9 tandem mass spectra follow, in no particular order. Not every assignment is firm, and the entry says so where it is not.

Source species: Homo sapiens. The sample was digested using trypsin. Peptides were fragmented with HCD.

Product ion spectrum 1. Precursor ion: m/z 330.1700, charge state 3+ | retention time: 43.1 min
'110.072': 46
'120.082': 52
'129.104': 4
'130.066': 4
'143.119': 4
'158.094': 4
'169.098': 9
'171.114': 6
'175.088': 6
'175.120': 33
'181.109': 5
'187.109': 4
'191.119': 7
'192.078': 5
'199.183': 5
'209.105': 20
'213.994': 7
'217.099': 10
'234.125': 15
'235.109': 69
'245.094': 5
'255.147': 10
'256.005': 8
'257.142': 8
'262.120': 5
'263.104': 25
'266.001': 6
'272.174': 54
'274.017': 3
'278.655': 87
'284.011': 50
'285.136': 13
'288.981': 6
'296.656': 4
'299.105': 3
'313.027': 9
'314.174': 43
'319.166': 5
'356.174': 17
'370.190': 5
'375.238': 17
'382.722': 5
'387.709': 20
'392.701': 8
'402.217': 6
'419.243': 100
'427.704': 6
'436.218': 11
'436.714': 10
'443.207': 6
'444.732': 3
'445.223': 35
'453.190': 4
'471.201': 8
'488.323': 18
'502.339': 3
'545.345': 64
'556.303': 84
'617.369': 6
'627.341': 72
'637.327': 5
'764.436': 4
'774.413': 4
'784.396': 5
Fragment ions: imm. H 110.072, imm. F 120.082, y(1)-NH3 158.094, y(1) 175.120, AH-CO internal 181.109, a(2) 187.109, AH internal 209.105, N[Deamidated]F-CO internal 235.109, y(2)-NH3 255.147, HF-CO internal 257.142, N[Deamidated]F internal 263.104, y(2) 272.174, y(4)^2 278.655, HF internal 285.136, y(5)^2 314.174, FAH internal 356.174, y(6)^2 387.709, y(3)-NH3 402.217, y(3) 419.243, y(7)-NH3^2 436.714, y(7)^2 445.223, N[Deamidated]FAH internal 471.201, y(4) 556.303, y(5) 627.341, y(6) 774.413
Proposed sequence: VN[Deamidated]FAHFPR
Confidence: 90%

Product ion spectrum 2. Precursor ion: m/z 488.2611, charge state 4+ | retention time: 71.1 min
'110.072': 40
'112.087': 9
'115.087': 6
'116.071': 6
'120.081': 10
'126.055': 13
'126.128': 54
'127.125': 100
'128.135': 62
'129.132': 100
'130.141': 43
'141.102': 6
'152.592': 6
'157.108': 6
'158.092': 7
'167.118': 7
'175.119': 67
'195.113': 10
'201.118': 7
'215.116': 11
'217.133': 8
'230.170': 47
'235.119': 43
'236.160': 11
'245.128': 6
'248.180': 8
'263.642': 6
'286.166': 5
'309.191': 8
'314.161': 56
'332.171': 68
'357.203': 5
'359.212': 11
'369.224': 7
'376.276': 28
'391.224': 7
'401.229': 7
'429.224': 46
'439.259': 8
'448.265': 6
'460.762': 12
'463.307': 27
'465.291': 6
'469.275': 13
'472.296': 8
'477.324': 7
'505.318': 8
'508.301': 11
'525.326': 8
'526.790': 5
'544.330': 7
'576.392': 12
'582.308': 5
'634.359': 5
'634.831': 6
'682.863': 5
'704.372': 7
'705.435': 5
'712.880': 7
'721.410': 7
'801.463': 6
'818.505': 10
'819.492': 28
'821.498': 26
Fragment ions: imm. H 110.072, imm. R-NH3 112.087, imm. F 120.081, y(1)-H2O 157.108, y(1)-NH3 158.092, y(1) 175.119, b(4)^2 215.116, b(2) 235.119, b(5)^2 263.642, b(3)-H2O 314.161, b(3) 332.171, a(4) 401.229, b(4) 429.224, y(7)-NH3^2 460.762, y(7)^2 469.275, y(4)-NH3 508.301, y(4) 525.326, y(8)^2 526.790, y(9)-NH3^2 582.308, y(11)-NH3^2 704.372, y(11)^2 712.880
Proposed sequence: HPPPPPFQN[Deamidated]QQRPPRR
Confidence: 90%

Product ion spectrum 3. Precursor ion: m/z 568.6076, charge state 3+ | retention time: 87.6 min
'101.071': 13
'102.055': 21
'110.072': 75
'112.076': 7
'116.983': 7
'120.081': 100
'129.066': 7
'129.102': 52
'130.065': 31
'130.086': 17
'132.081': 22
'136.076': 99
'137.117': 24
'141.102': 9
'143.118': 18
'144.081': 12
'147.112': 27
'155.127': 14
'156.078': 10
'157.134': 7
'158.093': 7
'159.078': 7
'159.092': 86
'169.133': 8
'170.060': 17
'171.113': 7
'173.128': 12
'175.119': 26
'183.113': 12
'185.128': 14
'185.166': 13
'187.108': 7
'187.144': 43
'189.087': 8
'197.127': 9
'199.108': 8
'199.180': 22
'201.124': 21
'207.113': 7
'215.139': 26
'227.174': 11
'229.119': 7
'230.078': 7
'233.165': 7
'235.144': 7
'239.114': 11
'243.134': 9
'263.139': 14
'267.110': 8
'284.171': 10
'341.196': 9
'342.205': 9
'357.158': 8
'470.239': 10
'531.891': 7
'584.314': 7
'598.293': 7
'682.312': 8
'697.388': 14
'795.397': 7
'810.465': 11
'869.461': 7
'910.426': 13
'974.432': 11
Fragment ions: imm. Q 101.071, imm. E 102.055, imm. H 110.072, imm. F 120.081, y(1)-H2O 129.102, y(1)-NH3 130.086, y(1) 147.112, imm. W 159.092, y(2) 284.171, y(3) 341.196, b(3)-H2O 357.158, y(4) 470.239, y(5) 598.293, y(8) 974.432
Proposed sequence: WSTIIEN[Deamidated]NFQEGHK
Confidence: 50%
Other possibilities: WSTIIENN[Deamidated]FQEGHK 40%

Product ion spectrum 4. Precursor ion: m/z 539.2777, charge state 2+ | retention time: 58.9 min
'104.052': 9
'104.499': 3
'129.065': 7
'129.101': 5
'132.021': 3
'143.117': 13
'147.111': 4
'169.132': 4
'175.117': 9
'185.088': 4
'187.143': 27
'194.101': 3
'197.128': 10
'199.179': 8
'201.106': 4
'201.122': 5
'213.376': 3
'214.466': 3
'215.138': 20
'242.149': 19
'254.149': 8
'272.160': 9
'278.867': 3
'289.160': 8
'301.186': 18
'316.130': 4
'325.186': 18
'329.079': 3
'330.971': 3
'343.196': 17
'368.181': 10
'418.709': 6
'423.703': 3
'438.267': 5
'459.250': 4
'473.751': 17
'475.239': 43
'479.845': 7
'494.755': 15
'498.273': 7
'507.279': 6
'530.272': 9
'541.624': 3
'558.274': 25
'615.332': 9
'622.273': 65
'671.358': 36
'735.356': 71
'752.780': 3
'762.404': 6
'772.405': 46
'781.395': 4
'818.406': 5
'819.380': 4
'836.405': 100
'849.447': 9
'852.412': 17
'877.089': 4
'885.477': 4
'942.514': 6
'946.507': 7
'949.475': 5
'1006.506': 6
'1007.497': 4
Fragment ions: imm. M 104.052, b(2) 129.065, y(1) 175.117, LT-CO internal 187.143, LT-H2O internal 197.128, LT internal 215.138, b(3) 242.149, GLT-H2O internal 254.149, GLT internal 272.160, y(2) 289.160, b(4)-H2O 325.186, b(4) 343.196, y(5)^2 368.181, y(6)^2 418.709, b(5)-H2O 438.267, y(3) 475.239, y(8)-H2O^2 494.755, precursor-CH4SO^2 507.279, precursor-H2O^2 530.272, y(4)-CH4SO 558.274, y(4) 622.273, y(5)-CH4SO 671.358, y(5) 735.356, y(6)-CH4SO 772.405, y(6)-NH3 819.380, y(6) 836.405, y(8)-CH4SO 942.514, y(8) 1006.506
Proposed sequence: AGLTLM[Oxidation]WNR
Confidence: 99%

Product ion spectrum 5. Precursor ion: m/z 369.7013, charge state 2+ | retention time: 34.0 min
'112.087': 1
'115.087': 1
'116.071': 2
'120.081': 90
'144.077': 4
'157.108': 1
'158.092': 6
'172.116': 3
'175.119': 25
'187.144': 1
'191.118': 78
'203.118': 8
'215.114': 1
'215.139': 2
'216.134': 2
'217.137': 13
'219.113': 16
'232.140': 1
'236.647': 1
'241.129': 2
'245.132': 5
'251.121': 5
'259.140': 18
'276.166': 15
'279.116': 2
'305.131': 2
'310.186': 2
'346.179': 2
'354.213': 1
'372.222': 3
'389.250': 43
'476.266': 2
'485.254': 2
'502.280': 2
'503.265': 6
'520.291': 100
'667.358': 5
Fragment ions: imm. R-NH3 112.087, imm. F 120.081, y(1)-H2O 157.108, y(1)-NH3 158.092, y(1) 175.119, IT-CO internal 187.144, a(2) 191.118, IT internal 215.139, MI-CO internal 217.137, b(2) 219.113, MI internal 245.132, FM-CO internal 251.121, y(2)-NH3 259.140, y(2) 276.166, FM internal 279.116, MIT internal 346.179, y(3)-NH3 372.222, y(3) 389.250, y(4)-H2O 502.280, y(4)-NH3 503.265, y(4) 520.291, y(5) 667.358
Proposed sequence: AFMITR
Confidence: 99%

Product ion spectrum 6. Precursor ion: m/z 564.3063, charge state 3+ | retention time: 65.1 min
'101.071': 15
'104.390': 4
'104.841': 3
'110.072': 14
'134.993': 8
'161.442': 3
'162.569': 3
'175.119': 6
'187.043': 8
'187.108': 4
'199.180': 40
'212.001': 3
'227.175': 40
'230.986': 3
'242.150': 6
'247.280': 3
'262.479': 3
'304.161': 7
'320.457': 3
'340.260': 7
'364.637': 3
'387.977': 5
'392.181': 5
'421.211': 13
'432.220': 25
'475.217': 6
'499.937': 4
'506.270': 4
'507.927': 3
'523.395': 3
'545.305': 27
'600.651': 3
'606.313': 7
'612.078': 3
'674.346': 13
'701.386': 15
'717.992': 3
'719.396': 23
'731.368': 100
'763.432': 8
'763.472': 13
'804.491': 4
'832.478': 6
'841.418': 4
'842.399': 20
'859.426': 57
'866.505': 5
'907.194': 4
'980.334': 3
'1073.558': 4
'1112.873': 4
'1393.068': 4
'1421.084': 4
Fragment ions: imm. Q 101.071, y(1) 175.119, a(2) 199.180, b(2) 227.175, LQ internal 242.150, y(2) 304.161, b(3) 340.260, LYD internal 392.181, y(7)-H2O^2 421.211, y(3) 432.220, y(4) 545.305, y(5) 674.346, b(6)-H2O 701.386, b(6) 719.396, y(6) 731.368, a(7) 804.491, b(7) 832.478, y(7)-H2O 841.418, y(7)-NH3 842.399, y(7) 859.426, y(9) 1073.558
Proposed sequence: LLLYDTLQGELQER
Confidence: 99%

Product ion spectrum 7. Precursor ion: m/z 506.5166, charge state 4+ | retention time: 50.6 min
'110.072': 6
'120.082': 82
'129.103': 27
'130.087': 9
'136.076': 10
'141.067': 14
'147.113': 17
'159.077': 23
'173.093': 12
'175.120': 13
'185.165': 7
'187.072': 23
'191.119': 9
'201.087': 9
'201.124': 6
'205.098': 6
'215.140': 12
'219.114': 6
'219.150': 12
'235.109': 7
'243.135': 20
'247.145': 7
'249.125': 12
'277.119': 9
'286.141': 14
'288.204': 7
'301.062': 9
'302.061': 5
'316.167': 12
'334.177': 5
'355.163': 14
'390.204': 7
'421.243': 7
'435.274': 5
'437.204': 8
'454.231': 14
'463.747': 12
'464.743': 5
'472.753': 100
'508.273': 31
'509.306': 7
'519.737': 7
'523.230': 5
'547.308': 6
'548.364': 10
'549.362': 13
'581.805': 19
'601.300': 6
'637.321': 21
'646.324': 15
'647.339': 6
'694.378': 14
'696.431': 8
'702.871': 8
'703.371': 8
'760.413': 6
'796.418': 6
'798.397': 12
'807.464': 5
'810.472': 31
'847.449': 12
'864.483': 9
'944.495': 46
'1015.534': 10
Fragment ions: imm. H 110.072, imm. F 120.082, y(1)-H2O 129.103, y(1)-NH3 130.087, y(1) 147.113, a(2) 159.077, b(2) 187.072, FA-CO internal 191.119, LE-CO internal 215.140, FA internal 219.114, VF-CO internal 219.150, FS internal 235.109, LE internal 243.135, VF internal 247.145, EF-CO internal 249.125, EF internal 277.119, b(3) 286.141, FAP internal 316.167, VFS internal 334.177, LEF internal 390.204, y(8)-H2O^2 463.747, y(8)^2 472.753, y(9)^2 508.273, y(4) 509.306, PSNHS internal 523.230, y(10)^2 581.805, b(6)-H2O 601.300, y(11)-H2O^2 637.321, y(11)^2 646.324, y(12)^2 702.871, y(12)^2+i 703.371, y(6) 760.413, y(7) 847.449, y(8) 944.495, y(9) 1015.534
Proposed sequence: GEVFSVLEFAPSNHSFKK
Confidence: 99%

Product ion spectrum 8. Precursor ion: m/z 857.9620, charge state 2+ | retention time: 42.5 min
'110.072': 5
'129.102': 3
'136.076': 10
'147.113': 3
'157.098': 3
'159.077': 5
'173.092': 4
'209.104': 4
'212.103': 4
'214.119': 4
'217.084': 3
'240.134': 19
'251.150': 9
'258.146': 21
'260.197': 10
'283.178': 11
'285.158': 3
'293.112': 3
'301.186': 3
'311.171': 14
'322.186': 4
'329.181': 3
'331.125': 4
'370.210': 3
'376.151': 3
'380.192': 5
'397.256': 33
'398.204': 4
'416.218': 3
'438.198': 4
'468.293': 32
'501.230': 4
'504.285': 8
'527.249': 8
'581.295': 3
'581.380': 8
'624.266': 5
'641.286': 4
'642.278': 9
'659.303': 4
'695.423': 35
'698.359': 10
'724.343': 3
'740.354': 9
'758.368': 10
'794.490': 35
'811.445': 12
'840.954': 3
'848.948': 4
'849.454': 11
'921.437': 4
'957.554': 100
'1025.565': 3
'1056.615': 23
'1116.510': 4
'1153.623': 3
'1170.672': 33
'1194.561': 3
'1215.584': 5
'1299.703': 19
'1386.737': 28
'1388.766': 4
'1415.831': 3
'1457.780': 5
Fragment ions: imm. H 110.072, a(2) 129.102, imm. Y 136.076, y(1) 147.113, b(2) 157.098, GT internal 159.077, TA internal 173.092, AH internal 209.104, NV internal 214.119, SE internal 217.084, b(3)-H2O 240.134, HL internal 251.150, b(3) 258.146, y(2) 260.197, a(4) 301.186, b(4)-H2O 311.171, IAH internal 322.186, b(4) 329.181, SEN internal 331.125, y(3) 397.256, b(5)-H2O 398.204, b(5) 416.218, y(4) 468.293, b(6)-H2O 527.249, y(5) 581.380, b(7)-H2O 641.286, b(7)-NH3 642.278, b(7) 659.303, y(6) 695.423, b(8)-H2O 740.354, b(8) 758.368, y(7) 794.490, precursor-H2O^2 848.948, precursor-NH3^2 849.454, b(9) 921.437, y(8) 957.554, y(9) 1056.615, y(10) 1170.672, y(11) 1299.703, y(12) 1386.737, y(13) 1457.780
Proposed sequence: VGTASENVYVNIAHLK
Confidence: 99%

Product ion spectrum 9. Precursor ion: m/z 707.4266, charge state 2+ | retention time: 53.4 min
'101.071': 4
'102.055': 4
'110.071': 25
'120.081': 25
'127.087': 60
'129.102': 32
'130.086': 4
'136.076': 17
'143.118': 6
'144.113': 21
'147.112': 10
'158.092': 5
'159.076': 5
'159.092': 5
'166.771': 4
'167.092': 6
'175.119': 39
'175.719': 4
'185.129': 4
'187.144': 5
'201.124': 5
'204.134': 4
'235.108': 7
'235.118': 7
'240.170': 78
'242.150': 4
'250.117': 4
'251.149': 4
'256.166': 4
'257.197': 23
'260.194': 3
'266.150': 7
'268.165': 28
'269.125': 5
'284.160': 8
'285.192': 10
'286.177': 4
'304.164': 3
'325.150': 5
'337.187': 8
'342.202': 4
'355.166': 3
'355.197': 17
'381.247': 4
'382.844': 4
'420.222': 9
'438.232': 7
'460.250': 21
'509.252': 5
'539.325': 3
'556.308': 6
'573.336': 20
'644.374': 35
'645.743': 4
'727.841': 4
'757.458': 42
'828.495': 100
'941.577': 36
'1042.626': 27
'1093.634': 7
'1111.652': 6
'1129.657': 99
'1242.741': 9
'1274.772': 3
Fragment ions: imm. E 102.055, a(1) 144.113, y(1)-NH3 158.092, y(1) 175.119, IA internal 185.129, LS internal 201.124, ALG internal 242.150, ALA internal 256.166, a(2) 257.197, b(2)-NH3 268.165, b(2) 285.192, TIA internal 286.177, y(2) 304.164, b(3)-NH3 355.197, y(4) 460.250, y(5)-NH3 556.308, y(5) 573.336, y(6) 644.374, y(7) 757.458, y(8) 828.495, y(9) 941.577, y(10) 1042.626, y(11)-H2O 1111.652, y(11) 1129.657, y(12) 1242.741
Proposed sequence: [Carbamyl]-KLSTIALALGVER
Confidence: 99%